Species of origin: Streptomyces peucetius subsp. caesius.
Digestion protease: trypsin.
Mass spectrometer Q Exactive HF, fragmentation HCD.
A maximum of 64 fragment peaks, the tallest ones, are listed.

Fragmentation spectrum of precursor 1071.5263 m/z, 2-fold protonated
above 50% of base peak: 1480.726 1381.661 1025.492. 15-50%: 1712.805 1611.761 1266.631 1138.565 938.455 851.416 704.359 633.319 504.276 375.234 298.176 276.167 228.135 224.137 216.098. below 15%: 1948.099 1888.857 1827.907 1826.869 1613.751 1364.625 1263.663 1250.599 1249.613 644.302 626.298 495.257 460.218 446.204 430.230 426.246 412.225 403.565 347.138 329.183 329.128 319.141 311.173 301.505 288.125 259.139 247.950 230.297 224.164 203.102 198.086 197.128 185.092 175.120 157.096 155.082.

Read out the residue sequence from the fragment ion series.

At charge 2+, a precursor m/z of 1071.5263 gives a neutral mass of 2141.038 Da.

The y ladder begins at 19.018 (water plus a proton) and is read from the C-terminus:
y1 175.120: +156.102 = R
y2 276.167: +101.047 = T
y3 375.234: +99.067 = V
y4 504.276: +129.042 = E
y5 633.319: +129.043 = E
y6 704.359: +71.040 = A
y7 851.416: +147.057 = F
y8 938.455: +87.039 = S
y9 1025.492: +87.037 = S
y10 1138.565: +113.073 = L/I
y11 1266.631: +128.066 = Q
y12 1381.661: +115.030 = D
y13 1480.726: +99.065 = V
y14 1611.761: +131.035 = M
y15 1712.805: +101.044 = T
How far from the last y ion to MH+? 429.24 = residues not identified by this step

Reading from the N-terminal end, the b series starts at a proton (1.007):
b2 203.102: +202.095 = possibly A + M, or T + T
b4 430.230: +227.128 = possibly A + R, or L/I + N, or Q + V

Sequence with mass gaps: {202.095}{227.128}TMVDQLSSFAEEVTR. Read L as L or I.

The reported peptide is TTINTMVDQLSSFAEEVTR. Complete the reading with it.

Gap 202.095 -> TT (202.095)
Gap 227.128 -> IN (227.127)
The peptide's calculated mass is 2141.031 Da.

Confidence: very high, 99%
Explained peaks: [(1381.661, "y12"), (1025.492, "y9"), (1480.726, "y13"), (1266.631, "y11"), (1138.565, "y10"), (938.455, "y8"), (1611.761, "y14"), (704.359, "y6"), (228.135, "int IN"), (851.416, "y7"), (298.176, "b3-H2O"), (504.276, "y4"), (1712.805, "y15"), (216.098, "int NT"), (276.167, "y2"), (633.319, "y5"), (375.234, "y3"), (175.120, "y1"), (347.138, "int NTM"), (430.230, "b4"), (329.183, "int TIN"), (1249.613, "y11-NH3"), (185.092, "b2-H2O"), (203.102, "b2"), (311.173, "int TIN-H2O"), (1826.869, "y16"), (446.204, "int NTMV"), (1364.625, "y12-NH3"), (644.302, "b6-H2O"), (198.086, "int NT-H2O"), (329.128, "int NTM-H2O"), (259.139, "y2-NH3"), (412.225, "b4-H2O")]